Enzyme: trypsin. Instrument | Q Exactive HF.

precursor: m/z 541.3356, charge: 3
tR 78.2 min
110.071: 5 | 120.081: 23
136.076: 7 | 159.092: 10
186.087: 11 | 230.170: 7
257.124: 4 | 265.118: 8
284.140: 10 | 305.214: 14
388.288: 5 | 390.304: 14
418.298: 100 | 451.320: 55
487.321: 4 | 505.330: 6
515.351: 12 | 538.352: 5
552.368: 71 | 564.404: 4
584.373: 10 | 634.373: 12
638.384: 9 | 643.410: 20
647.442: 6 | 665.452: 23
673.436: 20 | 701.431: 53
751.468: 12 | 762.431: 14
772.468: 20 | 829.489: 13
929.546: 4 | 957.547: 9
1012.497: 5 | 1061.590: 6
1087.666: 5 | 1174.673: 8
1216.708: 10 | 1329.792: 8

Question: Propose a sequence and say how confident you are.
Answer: {"(tmtpro)-LPWAGQLTK(tmtpro)": "99%"}

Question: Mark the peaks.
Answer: 418.30 [b1] | 552.37 [y2] | 451.32 [y1] | 701.43 [b3] | 665.45 [y3] | 772.47 [b4] | 673.44 [a3] | 305.21 [cleaved tag] | 390.30 [a1] | 829.49 [b5] | 515.35 [b2] | 186.09 [internal GQ] | 284.14 [internal PW] | 159.09 [immonium W] | 957.55 [b6] | 647.44 [y3-H2O] | 257.12 [internal AGQ]

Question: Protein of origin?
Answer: Pre-B-cell leukemia transcription factor-interacting protein 1 (Pbxip1, A2VD12), residues 617 to 625.

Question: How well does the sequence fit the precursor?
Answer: Computed m/z 541.3356, giving +0.1 ppm error.

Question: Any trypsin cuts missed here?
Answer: Zero.